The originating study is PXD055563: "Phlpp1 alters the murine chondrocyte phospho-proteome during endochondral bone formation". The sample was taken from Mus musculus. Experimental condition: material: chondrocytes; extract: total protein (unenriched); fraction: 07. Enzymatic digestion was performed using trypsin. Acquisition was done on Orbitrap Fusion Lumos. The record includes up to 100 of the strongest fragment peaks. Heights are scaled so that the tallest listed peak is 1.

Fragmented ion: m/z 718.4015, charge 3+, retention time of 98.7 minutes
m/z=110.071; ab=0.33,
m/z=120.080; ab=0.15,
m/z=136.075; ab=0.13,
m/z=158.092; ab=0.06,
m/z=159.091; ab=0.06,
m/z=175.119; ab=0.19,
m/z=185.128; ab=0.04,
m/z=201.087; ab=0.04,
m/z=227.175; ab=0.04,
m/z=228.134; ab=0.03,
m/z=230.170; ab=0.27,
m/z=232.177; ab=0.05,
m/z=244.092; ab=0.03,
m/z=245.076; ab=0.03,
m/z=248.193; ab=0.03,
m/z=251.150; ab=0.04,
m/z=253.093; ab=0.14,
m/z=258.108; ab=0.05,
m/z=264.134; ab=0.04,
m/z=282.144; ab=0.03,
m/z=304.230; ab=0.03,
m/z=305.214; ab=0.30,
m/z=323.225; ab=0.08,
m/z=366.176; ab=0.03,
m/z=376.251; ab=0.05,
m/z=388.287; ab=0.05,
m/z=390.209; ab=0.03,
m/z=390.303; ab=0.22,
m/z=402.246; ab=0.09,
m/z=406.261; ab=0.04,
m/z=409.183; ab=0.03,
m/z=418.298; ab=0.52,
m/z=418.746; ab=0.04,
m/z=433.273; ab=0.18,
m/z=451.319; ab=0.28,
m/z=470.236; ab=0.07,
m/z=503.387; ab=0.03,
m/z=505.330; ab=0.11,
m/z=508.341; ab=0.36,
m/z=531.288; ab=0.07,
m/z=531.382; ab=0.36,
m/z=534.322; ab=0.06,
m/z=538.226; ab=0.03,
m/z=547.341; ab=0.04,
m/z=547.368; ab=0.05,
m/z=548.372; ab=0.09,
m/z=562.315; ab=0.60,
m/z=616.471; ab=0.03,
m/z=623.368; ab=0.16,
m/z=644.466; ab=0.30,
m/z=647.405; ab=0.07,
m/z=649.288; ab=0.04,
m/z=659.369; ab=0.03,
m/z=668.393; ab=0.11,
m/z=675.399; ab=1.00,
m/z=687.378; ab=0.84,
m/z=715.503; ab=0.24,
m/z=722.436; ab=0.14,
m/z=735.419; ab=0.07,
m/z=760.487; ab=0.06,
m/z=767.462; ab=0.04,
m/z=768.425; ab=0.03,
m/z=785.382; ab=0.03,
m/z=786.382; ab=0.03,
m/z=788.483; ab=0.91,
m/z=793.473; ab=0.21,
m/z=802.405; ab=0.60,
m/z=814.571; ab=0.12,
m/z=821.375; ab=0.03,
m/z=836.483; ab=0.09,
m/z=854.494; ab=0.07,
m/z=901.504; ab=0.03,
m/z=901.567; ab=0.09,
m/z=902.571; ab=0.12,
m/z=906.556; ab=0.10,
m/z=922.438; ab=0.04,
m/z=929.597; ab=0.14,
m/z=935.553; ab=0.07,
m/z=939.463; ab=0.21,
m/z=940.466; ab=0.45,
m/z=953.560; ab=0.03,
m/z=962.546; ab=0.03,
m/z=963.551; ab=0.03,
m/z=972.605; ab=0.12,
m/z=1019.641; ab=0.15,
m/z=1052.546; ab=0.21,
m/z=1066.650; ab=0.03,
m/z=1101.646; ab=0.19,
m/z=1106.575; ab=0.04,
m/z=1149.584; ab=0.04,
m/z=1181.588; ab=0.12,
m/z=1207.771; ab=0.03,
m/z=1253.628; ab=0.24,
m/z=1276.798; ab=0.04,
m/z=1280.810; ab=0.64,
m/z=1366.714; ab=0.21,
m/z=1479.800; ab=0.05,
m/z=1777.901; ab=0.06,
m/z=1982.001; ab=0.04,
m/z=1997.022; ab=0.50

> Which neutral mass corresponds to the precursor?
Neutral mass = 3 × (m/z − 1.00728) = 2152.183 Da.

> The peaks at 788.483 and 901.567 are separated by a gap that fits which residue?
The peaks are 113.084 apart, matching leucine or isoleucine (L/I) with residue mass 113.084.

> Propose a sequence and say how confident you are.
[TMTpro]-QELILAEIHN[Deamidated]GVEQVR, probability 99%

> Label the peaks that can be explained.
110.071: immonium H
158.092: y1-NH3
175.119: y1
185.128: int(LA)
201.087: int(AE)
227.175: int(LI)
228.134: int(QV)
251.150: int(IH)
253.093: int(HN[Deamidated])
258.108: int(EQ)
305.214: whole tag
366.176: int(IHN[Deamidated])
402.246: y3
409.183: int(HN[Deamidated]GV)
433.273: b1
470.236: y8²⁺
531.288: y4
534.322: a2
562.315: b2
647.405: a3
675.399: b3
687.378: y6
760.487: a4
785.382: y7-NH3
788.483: b4
802.405: y7
901.567: b5
922.438: y8-NH3
939.463: y8
972.605: b6
1052.546: y9
1101.646: b7
1181.588: y10

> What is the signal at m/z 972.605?
Peak m/z 972.605 -> b6: the first 6 residues (QELILA), charge 1+.

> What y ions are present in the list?
y1, y3, y4, y6, y7, y8, y9 and y10.

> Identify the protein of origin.
Aminoacyl tRNA synthase complex-interacting multifunctional protein 1 (Aimp1, P31230), residues 64 to 79.